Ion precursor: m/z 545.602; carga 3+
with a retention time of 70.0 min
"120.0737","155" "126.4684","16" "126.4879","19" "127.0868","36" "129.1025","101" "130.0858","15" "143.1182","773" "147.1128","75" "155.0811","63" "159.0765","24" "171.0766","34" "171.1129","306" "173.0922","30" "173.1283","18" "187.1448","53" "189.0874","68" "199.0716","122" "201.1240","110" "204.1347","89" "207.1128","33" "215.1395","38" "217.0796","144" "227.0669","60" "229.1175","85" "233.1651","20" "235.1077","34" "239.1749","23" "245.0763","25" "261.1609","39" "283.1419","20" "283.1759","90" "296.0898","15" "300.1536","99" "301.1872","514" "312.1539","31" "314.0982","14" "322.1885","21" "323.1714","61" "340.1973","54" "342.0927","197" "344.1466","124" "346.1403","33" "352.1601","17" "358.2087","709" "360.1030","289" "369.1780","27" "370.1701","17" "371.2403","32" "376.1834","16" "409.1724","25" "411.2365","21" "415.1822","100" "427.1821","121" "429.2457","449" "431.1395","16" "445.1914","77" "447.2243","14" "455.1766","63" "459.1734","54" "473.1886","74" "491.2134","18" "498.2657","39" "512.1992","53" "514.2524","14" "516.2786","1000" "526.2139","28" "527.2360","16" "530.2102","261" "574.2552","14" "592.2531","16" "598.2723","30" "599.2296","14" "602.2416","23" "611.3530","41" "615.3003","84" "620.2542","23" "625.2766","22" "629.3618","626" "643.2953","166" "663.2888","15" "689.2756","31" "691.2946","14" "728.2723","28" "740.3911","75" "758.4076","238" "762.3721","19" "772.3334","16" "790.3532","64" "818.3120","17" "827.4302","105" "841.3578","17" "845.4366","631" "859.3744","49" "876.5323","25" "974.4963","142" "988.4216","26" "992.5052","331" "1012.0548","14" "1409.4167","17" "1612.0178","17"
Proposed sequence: AVEDDIFSELSAGPGK (99%)
Elemental formula: C71H111N17O27
Share of listed intensity explained: 82%
Protein match: Uncharacterized protein (SMACR_04566, A0A8S9A3H8)
Position in protein: 222-237
Species: Sordaria macrospora
Precursor neutral mass: 1633.784 Da
Order not fixed by the main ion series: A1-V2
Fragment assignments: 127.09 -> internal GP-28; 129.10 -> y1-18; 130.09 -> y1-17; 143.12 -> a2; 147.11 -> y1; 155.08 -> internal GP; 159.08 -> internal SA; 171.11 -> b2; 173.13 -> internal LS-28; 201.12 -> internal LS; 204.13 -> y2; 207.11 -> internal FS-28; 227.07 -> internal ED-18; 229.12 -> internal VE; 233.17 -> internal IF-28; 235.11 -> internal FS; 245.08 -> internal ED; 261.16 -> internal IF; 283.14 -> internal AGPG; 283.18 -> y3-18; 300.15 -> b3; 301.19 -> y3; 340.20 -> y4-18; 342.09 -> internal EDD-18; 344.15 -> internal VED; 358.21 -> y4; 360.10 -> internal EDD; 415.18 -> b4; 429.25 -> y5; 459.17 -> internal VEDD; 473.19 -> internal EDDI; 491.21 -> internal DDIF; 498.27 -> y6-18; 512.20 -> b5-18; 516.28 -> y6; 530.21 -> b5; 611.35 -> y7-18; 615.30 -> a6; 625.28 -> b6-18; 629.36 -> y7; 643.30 -> b6; 740.39 -> y8-18; 758.41 -> y8; 827.43 -> y9-18; 845.44 -> y9; 974.50 -> y10-18; 988.42 -> b9-18; 992.51 -> y10

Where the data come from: The analysed material came from Sordaria macrospora. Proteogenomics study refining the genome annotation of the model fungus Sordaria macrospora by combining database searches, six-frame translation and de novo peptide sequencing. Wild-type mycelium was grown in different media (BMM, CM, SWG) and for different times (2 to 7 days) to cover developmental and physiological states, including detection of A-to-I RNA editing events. Sample details: strain: R19027 (wild type); genotype: wild type; genome: PRJNA391581; material: mycelium; time: 7 days; medium: BMM liquid medium; method: trypsin digestion, pH 8. Protein digestion was performed with trypsin.